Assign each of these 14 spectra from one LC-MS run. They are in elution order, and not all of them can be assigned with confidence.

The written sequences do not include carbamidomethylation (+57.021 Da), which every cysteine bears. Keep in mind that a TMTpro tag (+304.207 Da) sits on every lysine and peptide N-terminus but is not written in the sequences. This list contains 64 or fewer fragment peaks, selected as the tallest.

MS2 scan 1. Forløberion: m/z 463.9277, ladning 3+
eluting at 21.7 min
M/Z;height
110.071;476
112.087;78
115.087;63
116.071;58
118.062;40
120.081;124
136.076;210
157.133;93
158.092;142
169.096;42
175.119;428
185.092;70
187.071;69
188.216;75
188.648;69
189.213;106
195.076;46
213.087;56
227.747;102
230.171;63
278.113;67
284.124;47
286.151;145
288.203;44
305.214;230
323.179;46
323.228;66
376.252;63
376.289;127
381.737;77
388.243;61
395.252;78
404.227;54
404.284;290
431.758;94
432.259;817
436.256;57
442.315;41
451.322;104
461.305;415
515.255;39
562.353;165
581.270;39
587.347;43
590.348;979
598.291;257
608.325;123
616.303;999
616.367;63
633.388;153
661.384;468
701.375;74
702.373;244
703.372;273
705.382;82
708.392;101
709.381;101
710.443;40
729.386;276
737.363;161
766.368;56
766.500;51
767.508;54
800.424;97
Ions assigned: y1 at 175.119, y3 at 404.227, y5 at 616.303, y6 at 729.386, y7 at 800.424, b1 at 404.284, b2 at 461.305, b3 at 590.348, b4 at 661.384, y1-NH3 at 158.092, y2-NH3 at 286.151, y5-H2O at 598.291, a1 at 376.289, a3 at 562.353, a4 at 633.388, T(-18.01)T internal at 185.092, GE internal at 187.071, ET(-18.01)-H2O internal at 195.076, ET(-18.01) internal at 213.087, imm R-NH3 at 112.087, whole tag at 305.214
Assignment: VGEAIET(-18.01)TQR (prob. 0.60) / VGEAIE(-18.01)TTQR (prob. 0.25) / VGEAIETT(-18.01)QR (prob. 0.05)

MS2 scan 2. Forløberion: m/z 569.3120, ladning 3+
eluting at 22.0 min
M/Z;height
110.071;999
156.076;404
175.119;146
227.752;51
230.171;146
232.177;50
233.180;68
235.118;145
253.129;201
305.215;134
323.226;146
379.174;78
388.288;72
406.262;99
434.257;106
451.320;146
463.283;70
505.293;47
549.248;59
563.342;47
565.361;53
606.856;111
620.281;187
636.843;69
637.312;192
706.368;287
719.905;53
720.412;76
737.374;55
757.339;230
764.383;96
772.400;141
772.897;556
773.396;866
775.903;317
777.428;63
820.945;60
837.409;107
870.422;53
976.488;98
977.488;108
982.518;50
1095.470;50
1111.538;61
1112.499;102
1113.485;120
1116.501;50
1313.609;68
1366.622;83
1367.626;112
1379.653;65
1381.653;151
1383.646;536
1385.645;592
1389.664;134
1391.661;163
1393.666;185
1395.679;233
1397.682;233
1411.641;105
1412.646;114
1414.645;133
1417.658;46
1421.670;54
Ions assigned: none
Assignment: unidentified

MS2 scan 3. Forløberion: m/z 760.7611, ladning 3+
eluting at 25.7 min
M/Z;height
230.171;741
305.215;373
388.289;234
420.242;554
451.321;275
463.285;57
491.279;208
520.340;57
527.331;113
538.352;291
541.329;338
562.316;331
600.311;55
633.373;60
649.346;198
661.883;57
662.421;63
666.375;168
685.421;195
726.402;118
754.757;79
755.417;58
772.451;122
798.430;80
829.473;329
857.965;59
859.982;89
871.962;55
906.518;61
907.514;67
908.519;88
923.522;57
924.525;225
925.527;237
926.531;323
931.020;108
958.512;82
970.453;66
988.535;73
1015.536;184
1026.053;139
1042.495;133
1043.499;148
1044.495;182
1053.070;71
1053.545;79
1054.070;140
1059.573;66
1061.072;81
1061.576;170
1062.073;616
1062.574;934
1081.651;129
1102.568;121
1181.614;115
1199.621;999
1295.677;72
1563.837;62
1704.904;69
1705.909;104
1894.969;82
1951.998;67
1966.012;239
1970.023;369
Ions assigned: y1 at 451.321, y2 at 538.352, y3 at 685.421, y4 at 772.451, y5 at 829.473, y6 at 958.512, y7 at 1015.536, y8 at 1102.568, y9 at 1199.621, y9 2+ at 600.311, y11 2+ at 859.982, y13 2+ at 931.020, b1 at 420.242, b2 at 491.279, b3 at 562.316, b4 at 649.346, b5 at 1081.651, b5 2+ at 541.329, b7 2+ at 633.373, b8 2+ at 661.883, b9 2+ at 726.402, b11 2+ at 798.430, b12 2+ at 871.962, y2-H2O at 520.340, y4-NH3 at 755.417, y9-H2O at 1181.614, a2 at 463.285, prec-H2O 3+ at 754.757, whole tag at 305.215
Assignment: DAASKPSGEGSFSK (prob. 0.99)
Monoisotopic mass: 2279.2579 Da; Bond coverage: 13 of 13; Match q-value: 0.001; Residues the ladder does not order: none

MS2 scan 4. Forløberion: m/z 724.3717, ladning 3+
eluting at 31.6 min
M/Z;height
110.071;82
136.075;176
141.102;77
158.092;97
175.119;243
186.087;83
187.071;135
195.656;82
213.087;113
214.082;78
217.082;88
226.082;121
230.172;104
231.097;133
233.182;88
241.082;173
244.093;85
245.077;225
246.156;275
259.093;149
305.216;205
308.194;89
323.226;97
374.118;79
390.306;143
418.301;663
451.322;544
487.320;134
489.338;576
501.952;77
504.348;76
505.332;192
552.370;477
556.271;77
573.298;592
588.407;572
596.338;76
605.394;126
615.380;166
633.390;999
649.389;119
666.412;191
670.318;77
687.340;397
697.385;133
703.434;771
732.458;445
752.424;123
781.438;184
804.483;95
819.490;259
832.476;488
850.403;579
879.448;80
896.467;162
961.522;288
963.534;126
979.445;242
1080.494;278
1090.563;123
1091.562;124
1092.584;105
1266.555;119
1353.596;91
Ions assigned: y1 at 451.322, y2 at 552.370, y3 at 666.412, y4 at 781.438, y5 at 896.467, y9 2+ at 670.318, b1 at 418.301, b2 at 489.338, b3 at 588.407, b4 at 703.434, b5 at 832.476, b6 at 961.522, b7 at 1090.563, y3-NH3 at 649.389, y5-NH3 at 879.448, a1 at 390.306, a5 at 804.483, DEE internal at 374.118, whole tag at 305.216, b7 iso1 at 1091.562
Assignment: LAVDEEENADN(+0.98)NTK (prob. 0.90) / LAVDEEENADNN(+0.98)TK (prob. 0.05)
Monoisotopic mass: 2170.0887 Da; Bond coverage: 12 of 13; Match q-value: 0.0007; Residues the ladder does not order: N8-A9

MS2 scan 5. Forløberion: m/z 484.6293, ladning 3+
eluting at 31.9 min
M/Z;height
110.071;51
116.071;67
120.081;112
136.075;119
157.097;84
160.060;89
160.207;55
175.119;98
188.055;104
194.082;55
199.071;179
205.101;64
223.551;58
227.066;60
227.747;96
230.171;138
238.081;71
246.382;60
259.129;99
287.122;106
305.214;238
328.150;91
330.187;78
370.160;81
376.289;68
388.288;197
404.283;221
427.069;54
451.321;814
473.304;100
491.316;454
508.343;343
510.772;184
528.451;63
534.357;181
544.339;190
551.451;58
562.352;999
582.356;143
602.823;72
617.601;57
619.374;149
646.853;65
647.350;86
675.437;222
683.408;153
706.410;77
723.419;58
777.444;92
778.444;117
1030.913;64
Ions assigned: y1 at 451.321, y2 at 508.343, y3 at 619.374, y4 at 706.410, y5 at 777.444, b1 at 404.283, b2 at 491.316, b3 at 562.352, b4 at 675.437, b2-H2O at 473.304, b3-H2O at 544.339, a1 at 376.289, a3 at 534.357, SE(-18.01) internal at 199.071, whole tag at 305.214
Assignment: VSAIASE(-18.01)GK (prob. 0.50) / VSAIAS(-18.01)EGK (prob. 0.40)

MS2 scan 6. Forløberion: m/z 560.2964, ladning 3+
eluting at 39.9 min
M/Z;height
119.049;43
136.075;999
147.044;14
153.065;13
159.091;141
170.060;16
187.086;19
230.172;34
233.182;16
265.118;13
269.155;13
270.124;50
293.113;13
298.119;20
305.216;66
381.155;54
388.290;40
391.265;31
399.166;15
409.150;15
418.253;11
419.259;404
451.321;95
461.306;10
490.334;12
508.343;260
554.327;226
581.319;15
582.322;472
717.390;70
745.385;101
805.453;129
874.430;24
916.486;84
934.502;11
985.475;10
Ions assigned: y1 at 451.321, y2 at 508.343, y4 at 805.453, y5 at 934.502, b1 at 419.259, b2 at 582.322, b3 at 745.385, b4 at 874.430, y2-H2O at 490.334, y5-H2O at 916.486, a1 at 391.265, a2 at 554.327, a3 at 717.390, YE-CO internal at 265.118, Q(-17.03)W-CO internal at 270.124, YE internal at 293.113, Q(-17.03)W internal at 298.119, imm Y at 136.075, imm W at 159.091, whole tag at 305.216
Assignment: NYYEQ(-17.03)WGK (prob. 0.75)

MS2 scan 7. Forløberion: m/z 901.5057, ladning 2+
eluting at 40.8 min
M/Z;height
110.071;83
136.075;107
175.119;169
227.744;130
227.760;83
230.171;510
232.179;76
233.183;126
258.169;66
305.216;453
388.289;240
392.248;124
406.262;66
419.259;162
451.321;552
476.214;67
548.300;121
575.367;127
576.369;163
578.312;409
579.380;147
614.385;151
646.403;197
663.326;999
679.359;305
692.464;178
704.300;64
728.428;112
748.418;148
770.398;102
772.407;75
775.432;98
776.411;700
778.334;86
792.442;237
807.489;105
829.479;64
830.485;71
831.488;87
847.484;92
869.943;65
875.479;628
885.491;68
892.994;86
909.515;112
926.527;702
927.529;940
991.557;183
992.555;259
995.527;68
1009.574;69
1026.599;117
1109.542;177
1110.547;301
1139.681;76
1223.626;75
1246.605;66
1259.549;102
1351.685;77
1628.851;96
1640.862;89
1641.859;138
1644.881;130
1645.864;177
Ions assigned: y1 at 451.321, y2 at 614.385, y3 at 728.428, y4 at 829.479, y5 at 926.527, b1 at 419.259, b2 at 548.300, b3 at 663.326, b4 at 776.411, b5 at 875.479, a4 at 748.418, a5 at 847.484, PTNY internal at 476.214, imm Y at 136.075, whole tag at 305.216, y4 iso1 at 830.485, y5 iso1 at 927.529
Assignment: NEDIVPTNYK picked at isotope +1 (prob. 0.99)
Monoisotopic mass: 1799.9915 Da; Bond coverage: 9 of 9; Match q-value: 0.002; Residues the ladder does not order: none

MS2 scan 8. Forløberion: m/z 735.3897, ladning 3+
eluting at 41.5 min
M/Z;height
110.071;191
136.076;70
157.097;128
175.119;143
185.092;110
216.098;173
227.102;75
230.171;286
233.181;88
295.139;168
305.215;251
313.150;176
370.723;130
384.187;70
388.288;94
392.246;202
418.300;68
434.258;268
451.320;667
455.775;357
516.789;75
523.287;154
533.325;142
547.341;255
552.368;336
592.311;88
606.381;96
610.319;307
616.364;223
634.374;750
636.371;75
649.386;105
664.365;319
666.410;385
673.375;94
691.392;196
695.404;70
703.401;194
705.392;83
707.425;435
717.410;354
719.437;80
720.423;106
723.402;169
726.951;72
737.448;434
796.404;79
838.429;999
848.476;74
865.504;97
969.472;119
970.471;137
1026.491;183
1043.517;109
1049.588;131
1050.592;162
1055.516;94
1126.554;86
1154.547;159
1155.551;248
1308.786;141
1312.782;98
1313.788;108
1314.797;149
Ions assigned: y1 at 451.320, y2 at 552.368, y3 at 666.410, y4 at 737.448, y5 at 865.504, y7 at 1049.588, b1 at 392.246, b2 at 523.287, b3 at 610.319, b4 at 723.402, b5 at 838.429, b6 at 969.472, b7 at 1026.491, b8 at 1154.547, y3-NH3 at 649.386, y4-H2O at 719.437, y4-NH3 at 720.423, y5-NH3 at 848.476, y7-NH3 2+ at 516.789, b3-H2O at 592.311, b4-H2O at 705.392, a4 at 695.404, a8 at 1126.554, QPS-H2O internal at 295.139, QPS internal at 313.150, PSQA internal at 384.187, whole tag at 305.215, b6 iso1 at 970.471, y7 iso1 at 1050.592, b8 iso1 at 1155.551
Assignment: SMSLDMGQPSQANTK picked at isotope +1 (prob. 0.90)
Monoisotopic mass: 2202.1270 Da; Bond coverage: 13 of 14; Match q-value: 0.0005; Residues the ladder does not order: P9-S10

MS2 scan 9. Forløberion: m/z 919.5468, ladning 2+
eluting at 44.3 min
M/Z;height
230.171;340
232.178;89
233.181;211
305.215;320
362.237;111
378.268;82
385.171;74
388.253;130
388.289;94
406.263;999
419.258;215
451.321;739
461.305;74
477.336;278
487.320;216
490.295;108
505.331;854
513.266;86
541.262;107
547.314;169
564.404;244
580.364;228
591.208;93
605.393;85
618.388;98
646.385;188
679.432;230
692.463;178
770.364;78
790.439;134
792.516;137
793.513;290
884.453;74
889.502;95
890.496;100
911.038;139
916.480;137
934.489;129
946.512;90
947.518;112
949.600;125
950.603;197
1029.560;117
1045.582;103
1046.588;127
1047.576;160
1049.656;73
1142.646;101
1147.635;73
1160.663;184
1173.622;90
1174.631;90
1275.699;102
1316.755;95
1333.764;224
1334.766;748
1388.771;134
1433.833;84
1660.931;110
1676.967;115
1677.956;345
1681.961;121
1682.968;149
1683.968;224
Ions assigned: y1 at 451.321, y2 at 564.404, y3 at 692.463, y4 at 793.513, y6 at 949.600, y10 at 1333.764, b1 at 406.263, b2 at 505.331, b6 at 889.502, b7 at 946.512, b8 at 1045.582, b2-H2O at 487.320, a1 at 378.268, a2 at 477.336, prec-NH3 2+ at 911.038, PGTE internal at 385.171, PGTEGV internal at 541.262, whole tag at 305.215, b8 iso1 at 1046.588
Assignment: TVPGTEGVTQLK (prob. 0.99)
Monoisotopic mass: 1837.0806 Da; Bond coverage: 8 of 11; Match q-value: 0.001; Termini: one end was not made by the enzyme; Residues the ladder does not order: P3-E6

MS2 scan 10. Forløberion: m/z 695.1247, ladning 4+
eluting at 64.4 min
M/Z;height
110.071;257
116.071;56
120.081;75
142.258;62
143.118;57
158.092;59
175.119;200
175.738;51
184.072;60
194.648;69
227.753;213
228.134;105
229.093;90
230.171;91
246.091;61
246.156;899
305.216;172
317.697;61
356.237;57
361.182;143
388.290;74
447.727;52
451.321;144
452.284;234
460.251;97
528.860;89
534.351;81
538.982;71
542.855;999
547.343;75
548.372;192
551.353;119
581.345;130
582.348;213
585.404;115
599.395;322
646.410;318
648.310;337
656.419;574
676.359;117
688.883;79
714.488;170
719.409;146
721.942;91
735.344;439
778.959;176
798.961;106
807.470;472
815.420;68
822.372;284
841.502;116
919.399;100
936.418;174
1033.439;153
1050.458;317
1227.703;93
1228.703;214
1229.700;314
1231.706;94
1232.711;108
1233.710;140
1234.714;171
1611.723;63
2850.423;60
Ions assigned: y1 at 175.119, y2 at 246.156, y3 at 361.182, y4 at 460.251, y6 at 648.310, y7 at 735.344, y8 at 822.372, y9 at 936.418, y10 at 1050.458, b1 at 452.284, b2 at 551.353, b4 2+ at 542.855, b5 2+ at 599.395, b6 2+ at 656.419, b7 2+ at 721.942, b8 2+ at 778.959, b9 2+ at 807.470, y1-NH3 at 158.092, y9-NH3 at 919.399, y10-NH3 at 1033.439, b9-NH3 2+ at 798.961, IN internal at 228.134, NN internal at 229.093, NM internal at 246.091, imm F at 120.081, whole tag at 305.216
Assignment: FVTKINMNGINNSSGMVDAR picked at isotope +1 (prob. 0.99)
Monoisotopic mass: 2775.4657 Da; Bond coverage: 17 of 19; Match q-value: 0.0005; Residues the ladder does not order: T3-K4, G15-M16

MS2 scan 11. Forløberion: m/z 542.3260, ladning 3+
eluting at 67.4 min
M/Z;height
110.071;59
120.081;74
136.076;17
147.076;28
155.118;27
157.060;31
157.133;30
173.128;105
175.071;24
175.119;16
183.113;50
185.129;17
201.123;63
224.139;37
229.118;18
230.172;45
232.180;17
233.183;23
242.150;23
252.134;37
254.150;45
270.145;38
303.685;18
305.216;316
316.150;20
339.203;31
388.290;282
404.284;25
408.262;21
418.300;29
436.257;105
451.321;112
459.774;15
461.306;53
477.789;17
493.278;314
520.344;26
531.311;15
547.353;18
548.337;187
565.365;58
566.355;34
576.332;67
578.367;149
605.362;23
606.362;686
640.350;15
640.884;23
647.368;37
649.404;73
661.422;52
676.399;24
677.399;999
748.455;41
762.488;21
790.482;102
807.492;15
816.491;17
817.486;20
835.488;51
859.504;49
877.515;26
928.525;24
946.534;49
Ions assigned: y1 at 451.321, y2 at 548.337, y3 at 661.422, y4 at 748.455, y5 at 835.488, b1 at 436.257, b2 at 493.278, b3 at 606.362, b4 at 677.399, b5 at 790.482, b6 at 877.515, y2-NH3 at 531.311, b6-H2O at 859.504, b7-H2O at 946.534, a1 at 408.262, a3 at 578.367, a4 at 649.404, a5 at 762.488, SS-CO internal at 147.076, SS-H2O internal at 157.060, LA-CO internal at 157.133, LS-CO internal at 173.128, SS internal at 175.071, LS-H2O internal at 183.113, LA internal at 185.129, LS internal at 201.123, GLA internal at 242.150, whole tag at 305.216
Assignment: MGLALSSLN(-17.03)K (prob. 0.75)

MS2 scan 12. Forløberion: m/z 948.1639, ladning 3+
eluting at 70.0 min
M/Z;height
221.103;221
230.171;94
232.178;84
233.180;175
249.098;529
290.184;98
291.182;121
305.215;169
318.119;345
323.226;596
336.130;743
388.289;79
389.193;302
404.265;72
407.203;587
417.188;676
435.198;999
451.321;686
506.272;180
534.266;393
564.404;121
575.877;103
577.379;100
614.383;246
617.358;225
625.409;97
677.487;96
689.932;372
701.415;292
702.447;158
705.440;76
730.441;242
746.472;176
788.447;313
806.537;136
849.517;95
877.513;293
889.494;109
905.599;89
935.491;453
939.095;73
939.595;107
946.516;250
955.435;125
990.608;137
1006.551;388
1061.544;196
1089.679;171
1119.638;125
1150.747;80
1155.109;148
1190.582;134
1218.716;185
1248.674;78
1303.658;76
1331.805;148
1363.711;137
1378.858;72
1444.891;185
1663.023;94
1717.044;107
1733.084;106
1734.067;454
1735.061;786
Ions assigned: y1 at 451.321, y2 at 614.383, y3 at 701.415, y4 at 788.447, y5 at 889.494, y6 at 946.516, y7 at 1061.544, y8 at 1190.582, y9 at 1303.658, whole tag at 305.215
Assignment: QHSVVPSQ(-17.03)IFELEDGTSSYK (prob. 0.20) / Q(-17.03)HSVVPSQIFELEDGTSSYK (prob. 0.15)

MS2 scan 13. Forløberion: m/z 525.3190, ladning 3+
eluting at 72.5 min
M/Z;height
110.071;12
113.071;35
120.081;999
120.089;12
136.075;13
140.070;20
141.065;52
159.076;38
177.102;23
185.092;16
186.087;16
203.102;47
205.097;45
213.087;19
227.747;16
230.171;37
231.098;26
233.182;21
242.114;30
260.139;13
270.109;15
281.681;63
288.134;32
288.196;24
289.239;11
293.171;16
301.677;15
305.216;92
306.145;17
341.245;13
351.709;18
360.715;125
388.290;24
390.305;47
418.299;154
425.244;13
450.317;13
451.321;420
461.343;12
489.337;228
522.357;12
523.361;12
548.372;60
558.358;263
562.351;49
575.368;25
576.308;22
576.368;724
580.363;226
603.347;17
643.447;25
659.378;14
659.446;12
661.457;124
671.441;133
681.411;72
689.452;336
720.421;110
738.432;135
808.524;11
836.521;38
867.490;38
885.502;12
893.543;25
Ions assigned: y1 at 451.321, y2 at 580.363, y3 at 681.411, y4 at 738.432, y5 at 885.502, b1 at 418.299, b2 at 489.337, b3 at 576.368, b4 at 689.452, b5 at 836.521, b6 at 893.543, y2-H2O at 562.351, y2-H2O 2+ at 281.681, y4-H2O at 720.421, y4-H2O 2+ at 360.715, y5-H2O at 867.490, b3-H2O at 558.358, b4-H2O at 671.441, a1 at 390.305, a2 at 461.343, a3 at 548.372, a4 at 661.457, a5 at 808.524, AS-H2O internal at 141.065, AS internal at 159.076, FG-CO internal at 177.102, TE-CO internal at 203.102, FG internal at 205.097, TE-H2O internal at 213.087, TE internal at 231.098, FGT-H2O internal at 288.134, FGT internal at 306.145, imm F at 120.081, whole tag at 305.216
Assignment: LASIFGTEK (prob. 0.99)
Monoisotopic mass: 1572.9372 Da; Bond coverage: 8 of 8; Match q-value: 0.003; Termini: one end was not made by the enzyme; Residues the ladder does not order: none

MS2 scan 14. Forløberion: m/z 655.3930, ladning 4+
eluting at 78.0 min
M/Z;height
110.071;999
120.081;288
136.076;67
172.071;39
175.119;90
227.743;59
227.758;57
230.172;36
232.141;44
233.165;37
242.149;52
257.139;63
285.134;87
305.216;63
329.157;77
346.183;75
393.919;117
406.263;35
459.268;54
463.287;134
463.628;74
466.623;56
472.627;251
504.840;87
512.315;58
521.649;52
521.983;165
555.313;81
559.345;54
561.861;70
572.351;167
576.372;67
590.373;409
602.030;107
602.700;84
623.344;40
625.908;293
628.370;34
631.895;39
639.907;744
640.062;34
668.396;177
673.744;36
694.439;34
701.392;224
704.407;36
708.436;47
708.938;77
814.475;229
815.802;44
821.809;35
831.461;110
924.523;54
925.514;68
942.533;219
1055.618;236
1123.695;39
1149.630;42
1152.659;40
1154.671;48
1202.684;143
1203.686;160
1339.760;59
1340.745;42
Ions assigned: y1 at 175.119, y2 at 232.141, y3 at 346.183, y4 at 459.268, y5 at 572.351, y6 at 701.392, y7 at 814.475, y8 at 942.533, y9 at 1055.618, y10 at 1202.684, y11 at 1339.760, b1 at 406.263, b2 at 463.287, b3 at 576.372, b4 2+ at 504.840, b5 2+ at 561.861, b6 2+ at 590.373, b7 2+ at 639.907, b8 2+ at 708.436, b8 3+ at 472.627, b9 3+ at 521.649, b10 3+ at 559.345, b11 3+ at 602.030, y3-NH3 at 329.157, y8-H2O at 924.523, y8-NH3 at 925.514, NG internal at 172.071, LQ internal at 242.149, HF-CO internal at 257.139, HF internal at 285.134, imm H at 110.071, imm F at 120.081, whole tag at 305.216, b9 3+ iso1 at 521.983, b8 2+ iso1 at 708.938, y10 iso1 at 1203.686
Assignment: TGIKNGVHFLQLELINGR picked at isotope +1 (prob. 0.99)
Monoisotopic mass: 2616.5361 Da; Bond coverage: 17 of 17; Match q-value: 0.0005; Residues the ladder does not order: none

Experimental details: Species: Homo sapiens. Conditions of this sample: material: cells. The proteins had been digested by trypsin. Precursor fragmentation: HCD.